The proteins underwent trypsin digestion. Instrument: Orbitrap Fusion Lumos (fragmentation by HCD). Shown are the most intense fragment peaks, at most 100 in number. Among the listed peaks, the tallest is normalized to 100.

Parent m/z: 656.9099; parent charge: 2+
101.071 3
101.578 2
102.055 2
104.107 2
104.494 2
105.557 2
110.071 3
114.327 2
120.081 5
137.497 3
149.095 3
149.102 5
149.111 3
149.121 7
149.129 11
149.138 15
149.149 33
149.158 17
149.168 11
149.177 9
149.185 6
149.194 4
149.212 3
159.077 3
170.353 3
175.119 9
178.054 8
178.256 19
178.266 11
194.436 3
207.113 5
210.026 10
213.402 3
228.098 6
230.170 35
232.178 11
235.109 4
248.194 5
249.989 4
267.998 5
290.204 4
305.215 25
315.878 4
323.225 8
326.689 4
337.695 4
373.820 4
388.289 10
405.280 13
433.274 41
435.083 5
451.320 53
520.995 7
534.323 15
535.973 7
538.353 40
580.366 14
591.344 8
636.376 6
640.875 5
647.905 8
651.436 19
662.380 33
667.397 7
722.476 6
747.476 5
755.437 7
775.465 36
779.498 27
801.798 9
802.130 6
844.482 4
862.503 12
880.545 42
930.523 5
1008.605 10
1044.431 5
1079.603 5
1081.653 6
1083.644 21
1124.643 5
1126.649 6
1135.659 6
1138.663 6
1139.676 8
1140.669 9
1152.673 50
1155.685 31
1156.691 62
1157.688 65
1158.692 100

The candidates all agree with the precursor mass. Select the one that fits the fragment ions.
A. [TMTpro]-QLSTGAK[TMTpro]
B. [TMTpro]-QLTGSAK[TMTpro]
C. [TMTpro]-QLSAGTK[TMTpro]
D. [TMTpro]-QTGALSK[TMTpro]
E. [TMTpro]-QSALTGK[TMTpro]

Option D.

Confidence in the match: 0.99
Peak annotations: 101.071 imm. Q, 305.215 intact tag, 405.280 a1, 433.274 b1, 451.320 y1, 534.323 b2, 538.353 y2, 591.344 b3, 647.905 p-H2O++, 651.436 y3, 662.380 b4, 722.476 y4, 747.476 a5, 775.465 b5, 779.498 y5, 844.482 b6-H2O, 862.503 b6, 880.545 y6